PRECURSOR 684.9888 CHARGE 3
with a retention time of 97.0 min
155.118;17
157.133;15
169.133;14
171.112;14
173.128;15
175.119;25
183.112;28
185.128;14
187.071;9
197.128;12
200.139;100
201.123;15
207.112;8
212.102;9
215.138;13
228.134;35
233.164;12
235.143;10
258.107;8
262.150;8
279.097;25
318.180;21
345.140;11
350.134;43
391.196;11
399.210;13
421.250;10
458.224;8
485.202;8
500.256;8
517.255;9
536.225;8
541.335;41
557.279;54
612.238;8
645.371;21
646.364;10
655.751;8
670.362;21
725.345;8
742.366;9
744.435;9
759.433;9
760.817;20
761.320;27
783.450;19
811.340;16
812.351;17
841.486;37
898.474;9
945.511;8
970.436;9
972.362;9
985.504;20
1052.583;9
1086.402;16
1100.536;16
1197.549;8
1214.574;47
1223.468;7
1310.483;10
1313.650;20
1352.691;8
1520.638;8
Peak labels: 175.119 is y1, 262.150 is y2, 399.210 is y3, 500.256 is y4, 557.279 is y5, 670.362 is y6, 783.450 is y7, 898.474 is y8, 985.504 is y9, 1100.536 is y10, 1214.574 is y11, 1313.650 is y12, 228.134 is b2, 391.196 is b3, 1197.549 is y11-NH3, 200.139 is a2, 350.134 is internal YDA
Candidate sequences:
- NLYDAYVNDSDLIGTHSR: 99%
Modified residues: none; Calculated mass: 2051.9548 Da; Precursor mass error: -5.0 ppm; Cleavages seen: 14 of 17; Species: Ruegeria pomeroyi; Observed mass: 2051.945 Da
Probable second peptide in the scan: IGFITPLSHNFC[+57.0215]ESC[+57.0215]NR/3 at m/z 684.65, with 171.112 is b2, 318.180 is b3, 536.225 is y4, 972.362 is y7, 1086.402 is y8, 1223.468 is y9, 1520.638 is y12

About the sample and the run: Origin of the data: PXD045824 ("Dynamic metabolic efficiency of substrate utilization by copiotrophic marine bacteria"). The study's record names Alteromonas macleodii and Ruegeria pomeroyi DSS-3. Sample conditions: strain: DSS-3; material: cells; medium: acetate. Digestion: trypsin. Acquired on Orbitrap Fusion.